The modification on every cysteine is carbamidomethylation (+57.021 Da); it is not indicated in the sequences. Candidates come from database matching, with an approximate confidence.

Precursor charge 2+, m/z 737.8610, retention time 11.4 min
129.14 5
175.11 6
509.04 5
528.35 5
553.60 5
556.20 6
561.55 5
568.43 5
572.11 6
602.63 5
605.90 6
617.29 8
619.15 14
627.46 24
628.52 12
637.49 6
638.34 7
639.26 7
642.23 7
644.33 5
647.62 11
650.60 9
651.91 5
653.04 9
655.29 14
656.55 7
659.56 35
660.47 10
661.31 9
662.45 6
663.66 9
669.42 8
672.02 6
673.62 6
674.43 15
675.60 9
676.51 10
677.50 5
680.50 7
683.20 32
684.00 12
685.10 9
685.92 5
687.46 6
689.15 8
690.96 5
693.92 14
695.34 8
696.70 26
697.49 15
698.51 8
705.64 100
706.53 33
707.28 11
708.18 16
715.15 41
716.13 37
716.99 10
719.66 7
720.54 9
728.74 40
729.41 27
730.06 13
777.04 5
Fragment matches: 687.46 [y8], 674.43 [b6], 129.14 [y1-H2O], 728.74 [prec-H2O²⁺]
Suggested sequence: EKEESANGQAAVGGK, 0.55 / SCRGCRAAPGNLR, 0.10 / another sequence or form, 0.35

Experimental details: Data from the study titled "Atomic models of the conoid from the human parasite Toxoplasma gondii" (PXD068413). The sample originates from Toxoplasma gondii. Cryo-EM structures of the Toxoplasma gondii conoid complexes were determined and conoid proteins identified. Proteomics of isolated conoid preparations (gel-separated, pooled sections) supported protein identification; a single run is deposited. The peptides come from proteins digested with trypsin. Data acquired on Orbitrap Eclipse. MS2 resolution: low (0.5 m/z tolerance).